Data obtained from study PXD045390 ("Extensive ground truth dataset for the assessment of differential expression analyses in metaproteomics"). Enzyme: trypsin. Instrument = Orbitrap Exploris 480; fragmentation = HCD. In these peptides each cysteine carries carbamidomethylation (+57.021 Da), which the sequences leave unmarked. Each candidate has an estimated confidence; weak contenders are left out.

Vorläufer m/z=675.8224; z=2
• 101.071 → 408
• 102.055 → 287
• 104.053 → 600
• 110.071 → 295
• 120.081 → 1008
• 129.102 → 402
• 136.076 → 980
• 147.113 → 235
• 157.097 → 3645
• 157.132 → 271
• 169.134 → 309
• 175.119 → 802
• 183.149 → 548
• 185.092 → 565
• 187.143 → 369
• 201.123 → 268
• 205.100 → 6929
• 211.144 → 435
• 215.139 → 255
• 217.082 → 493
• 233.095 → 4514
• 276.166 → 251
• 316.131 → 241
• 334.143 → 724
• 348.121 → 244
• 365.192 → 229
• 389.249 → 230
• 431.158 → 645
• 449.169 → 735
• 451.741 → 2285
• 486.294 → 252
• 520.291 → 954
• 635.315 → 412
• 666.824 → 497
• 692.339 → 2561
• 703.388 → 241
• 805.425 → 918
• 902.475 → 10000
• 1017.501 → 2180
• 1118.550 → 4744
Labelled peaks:
175.119	y1
276.166	y2
389.249	y3
520.291	y4
635.315	y5
692.339	y6
805.425	y7
902.475	y8
451.741	y8++
1017.501	y9
1118.550	y10
233.095	b2
334.143	b3
449.169	b4
316.131	b3-H2O
431.158	b4-H2O
205.100	a2
666.824	parent-H2O++
183.149	internal PL-CO
187.143	internal LT-CO
211.144	internal PL
215.139	internal LT
217.082	internal TD
348.121	internal MTD
104.053	immonium M
Peptide call: TMTDPLGDMLTR
Est. probability: 99%
Mods: none
Molecular formula: C55H95N15O20S2
Share of listed intensity explained: 82%
Cleavages seen: 10 of 11
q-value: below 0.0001
Order not shown by the fragments: T1-M2